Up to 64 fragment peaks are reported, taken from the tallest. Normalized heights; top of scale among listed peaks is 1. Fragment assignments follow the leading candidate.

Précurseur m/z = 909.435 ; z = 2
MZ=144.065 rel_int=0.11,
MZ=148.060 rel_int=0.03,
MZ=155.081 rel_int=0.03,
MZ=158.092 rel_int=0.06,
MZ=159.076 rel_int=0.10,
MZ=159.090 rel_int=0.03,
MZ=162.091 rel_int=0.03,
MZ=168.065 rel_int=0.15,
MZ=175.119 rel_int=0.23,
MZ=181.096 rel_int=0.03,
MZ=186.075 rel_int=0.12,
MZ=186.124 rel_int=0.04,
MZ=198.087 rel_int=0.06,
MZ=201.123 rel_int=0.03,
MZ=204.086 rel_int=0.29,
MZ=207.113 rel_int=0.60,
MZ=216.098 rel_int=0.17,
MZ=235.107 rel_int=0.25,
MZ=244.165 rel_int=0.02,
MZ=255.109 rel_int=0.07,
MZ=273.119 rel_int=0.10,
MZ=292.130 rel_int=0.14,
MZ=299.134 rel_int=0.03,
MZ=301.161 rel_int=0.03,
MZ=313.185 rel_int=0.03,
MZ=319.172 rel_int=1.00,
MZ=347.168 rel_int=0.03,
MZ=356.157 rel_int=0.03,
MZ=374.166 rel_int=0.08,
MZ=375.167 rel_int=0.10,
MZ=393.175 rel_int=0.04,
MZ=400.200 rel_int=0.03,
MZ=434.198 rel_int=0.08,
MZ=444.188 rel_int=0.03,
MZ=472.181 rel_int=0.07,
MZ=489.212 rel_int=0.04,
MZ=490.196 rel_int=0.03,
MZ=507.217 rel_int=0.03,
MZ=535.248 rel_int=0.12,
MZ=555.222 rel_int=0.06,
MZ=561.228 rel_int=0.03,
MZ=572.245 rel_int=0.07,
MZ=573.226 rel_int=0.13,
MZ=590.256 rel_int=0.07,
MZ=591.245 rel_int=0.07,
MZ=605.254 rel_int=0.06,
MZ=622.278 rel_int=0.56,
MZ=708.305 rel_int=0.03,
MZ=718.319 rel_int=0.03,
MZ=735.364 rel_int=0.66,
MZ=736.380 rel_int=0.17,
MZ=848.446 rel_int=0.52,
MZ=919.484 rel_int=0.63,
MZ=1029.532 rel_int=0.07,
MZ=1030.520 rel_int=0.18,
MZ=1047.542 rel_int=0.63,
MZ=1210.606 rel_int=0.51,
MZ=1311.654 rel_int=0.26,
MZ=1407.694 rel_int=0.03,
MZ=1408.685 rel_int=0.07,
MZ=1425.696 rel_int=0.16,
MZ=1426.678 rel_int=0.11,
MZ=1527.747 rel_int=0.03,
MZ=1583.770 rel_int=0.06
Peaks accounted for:
* 175.119 = y1 +R
* 319.172 = y3 +GS
* 434.198 = y4 +D
* 535.248 = y5 +T
* 622.278 = y6 +S
* 735.364 = y7 +L
* 848.446 = y8 +I
* 919.484 = y9 +A
* 1047.542 = y10 +Q
* 1210.606 = y11 +Y
* 1311.654 = y12 +T
* 1425.696 = y13 +N
* 1583.770 = y15 +GT
* 235.107 = b2 +SF
* 292.130 = b3 +G
* 393.175 = b4 +T
* 507.217 = b5 +N
* 158.092 = y1-NH3
* 301.161 = y3-H2O
* 605.254 = y6-NH3
* 1029.532 = y10-H2O
* 1030.520 = y10-NH3
* 1407.694 = y13-H2O
* 375.167 = b4-H2O
* 489.212 = b5-H2O
* 490.196 = b5-NH3
* 590.256 = b6-H2O
* 591.245 = b6-NH3
* 207.113 = a2
* 159.076 = int GT
* 198.087 = int TN-H2O
* 201.123 = int LS
* 216.098 = int TN
* 255.109 = int GTN-H2O
* 273.119 = int GTN
* 313.185 = int QAI
* 374.166 = int GTNT
What it could be: {"SFGTNTYQAILSTDGSR": "99%"}
Modified residues: none
Formula: C77H120N22O29
Calculated mass: 1816.8592 Da
Intensity explained: 81%
Cleavages seen: 14 of 16
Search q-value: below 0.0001
Measured neutral mass: 1816.855 Da
Order not fixed by the main ion series: S1-F2, G15-S16

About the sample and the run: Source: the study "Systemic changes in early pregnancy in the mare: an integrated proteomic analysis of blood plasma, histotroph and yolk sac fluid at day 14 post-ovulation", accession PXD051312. Biological source: Equus caballus. Protease for the digest: trypsin. MS2 fragmentation method: HCD.